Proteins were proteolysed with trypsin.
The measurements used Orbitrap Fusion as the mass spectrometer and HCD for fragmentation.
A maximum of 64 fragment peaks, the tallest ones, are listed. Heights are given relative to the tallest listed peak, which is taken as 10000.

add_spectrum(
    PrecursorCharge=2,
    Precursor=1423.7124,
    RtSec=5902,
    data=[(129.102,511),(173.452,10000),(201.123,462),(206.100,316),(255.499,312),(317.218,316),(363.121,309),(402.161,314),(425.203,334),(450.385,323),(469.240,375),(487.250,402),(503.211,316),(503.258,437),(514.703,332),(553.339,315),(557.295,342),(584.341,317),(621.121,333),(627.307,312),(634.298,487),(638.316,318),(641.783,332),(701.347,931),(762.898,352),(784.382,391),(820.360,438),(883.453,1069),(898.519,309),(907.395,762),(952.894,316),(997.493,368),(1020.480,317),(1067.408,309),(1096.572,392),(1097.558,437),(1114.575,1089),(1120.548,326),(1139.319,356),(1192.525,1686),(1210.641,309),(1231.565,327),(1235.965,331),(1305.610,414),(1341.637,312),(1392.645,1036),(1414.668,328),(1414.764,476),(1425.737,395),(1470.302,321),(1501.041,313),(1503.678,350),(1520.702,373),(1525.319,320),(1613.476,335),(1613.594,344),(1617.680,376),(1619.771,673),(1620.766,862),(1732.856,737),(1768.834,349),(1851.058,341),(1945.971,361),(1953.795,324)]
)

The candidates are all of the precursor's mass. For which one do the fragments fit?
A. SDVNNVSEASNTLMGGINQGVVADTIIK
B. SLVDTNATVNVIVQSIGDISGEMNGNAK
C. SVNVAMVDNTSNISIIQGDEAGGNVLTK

Option: B; peptide: SLVDTNATVNVIVQSIGDISGEMNGNAK.

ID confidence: near certain
Explained peaks:
  129.102 y1-H2O
  201.123 b2
  402.161 internal DTNA
  503.258 y5
  634.298 y6
  701.347 b7
  784.382 b8-H2O
  820.360 y8
  883.453 b9-H2O
  907.395 y9
  997.493 b10-H2O
  1020.480 y10
  1096.572 b11-H2O
  1097.558 b11-NH3
  1114.575 b11
  1192.525 y12
  1210.641 b12-NH3
  1305.610 y13
  1392.645 y14
  1503.678 y15-NH3
  1520.702 y15
  1619.771 y16
  1620.766 y16 isotope
  1732.856 y17
  1945.971 y19